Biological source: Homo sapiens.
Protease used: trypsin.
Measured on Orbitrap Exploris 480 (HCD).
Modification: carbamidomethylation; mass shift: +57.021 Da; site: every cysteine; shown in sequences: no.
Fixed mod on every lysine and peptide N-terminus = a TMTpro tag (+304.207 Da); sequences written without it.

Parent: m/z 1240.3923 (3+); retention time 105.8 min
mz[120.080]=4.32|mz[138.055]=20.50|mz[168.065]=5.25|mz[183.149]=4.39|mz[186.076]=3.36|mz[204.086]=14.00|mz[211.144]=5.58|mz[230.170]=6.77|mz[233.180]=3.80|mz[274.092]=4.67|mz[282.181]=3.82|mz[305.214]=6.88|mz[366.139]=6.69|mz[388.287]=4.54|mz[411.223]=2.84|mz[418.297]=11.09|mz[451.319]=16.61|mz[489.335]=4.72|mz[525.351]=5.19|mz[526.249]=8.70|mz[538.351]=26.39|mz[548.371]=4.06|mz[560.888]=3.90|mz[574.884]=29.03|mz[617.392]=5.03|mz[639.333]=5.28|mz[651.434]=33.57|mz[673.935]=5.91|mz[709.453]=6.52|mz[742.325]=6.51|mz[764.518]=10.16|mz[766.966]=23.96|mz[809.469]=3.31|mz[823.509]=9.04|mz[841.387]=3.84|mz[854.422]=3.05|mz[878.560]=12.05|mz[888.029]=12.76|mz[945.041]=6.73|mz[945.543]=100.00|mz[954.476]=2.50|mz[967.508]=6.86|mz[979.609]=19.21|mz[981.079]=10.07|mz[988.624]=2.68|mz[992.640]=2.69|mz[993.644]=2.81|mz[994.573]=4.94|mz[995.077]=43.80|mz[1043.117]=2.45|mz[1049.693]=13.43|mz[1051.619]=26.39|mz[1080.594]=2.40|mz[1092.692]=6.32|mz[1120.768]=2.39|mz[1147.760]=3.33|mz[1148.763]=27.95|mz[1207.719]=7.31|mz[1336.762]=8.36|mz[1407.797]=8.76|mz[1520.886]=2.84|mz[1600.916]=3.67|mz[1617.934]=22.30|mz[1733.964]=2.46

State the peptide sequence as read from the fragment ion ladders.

Taking the precursor at m/z 1240.3923 with its charge of 3+, we get a neutral mass of 3718.155 Da.

Start at 19.018 (water plus a proton) and follow the y series from the C-terminus:
y1 451.319: +432.301 = K(+304.21)
y2 538.351: +87.032 = S
y3 651.434: +113.083 = L/I
y4 764.518: +113.084 = L/I
y5 878.560: +114.042 = N
y6 979.609: +101.049 = T
y7 1092.692: +113.083 = L/I
y8 1207.719: +115.027 = D
y9 1336.762: +129.043 = E
y10 1407.797: +71.035 = A
y11 1520.886: +113.089 = L/I
y12 1617.934: +97.048 = P
Remainder from the last y ion to MH+: 2101.23 = a gap (residues unknown)

Reading from the N-terminal end, the b series starts at a proton (1.007):
b1 418.297: +417.290 = L/I with the terminal +304.21
b2 489.335: +71.038 = A
b3 617.392: +128.057 = Q
b4 1049.693: +432.301 = K(+304.21)
b5 1148.763: +99.070 = V

The complement of y 1617.934 lies 953.47 from b 1148.763: a gap (residues unknown)

Together the steps give LAQKV[gap 953.47]PLAEDLTNLLSK, with each open stretch written as its mass. Mass does not tell L from I, so L stands for either.

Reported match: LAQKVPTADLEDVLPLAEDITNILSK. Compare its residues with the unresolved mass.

Gap 953.47 -> PTADLEDVL (953.471)
Peptide mass: 3718.159 Da (calculated).

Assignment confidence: confident
Fragment ions: 183.149: int(LP-CO) | 211.144: int(LP) | 282.181: int(PLA) | 305.214: tag ion | 411.223: int(PLAE) | 418.297: b1 | 451.319: y1 | 489.335: b2 | 525.351: b4^2 | 526.249: int(PLAED) | 538.351: y2 | 574.884: b5^2 | 617.392: b3 | 639.333: int(PLAEDI) | 651.434: y3 | 673.935: b7^2 | 709.453: b8^2 | 764.518: y4 | 766.966: b9^2 | 809.469: y12^2 | 823.509: b10^2 | 878.560: y5 | 888.029: b11^2 | 945.543: b12^2 | 979.609: y6 | 995.077: b13^2 | 1049.693: b4 | 1051.619: b14^2 | 1092.692: y7 | 1120.768: a5 | 1148.763: b5 | 1207.719: y8 | 1336.762: y9 | 1407.797: y10 | 1520.886: y11 | 1600.916: y12-NH3 | 1617.934: y12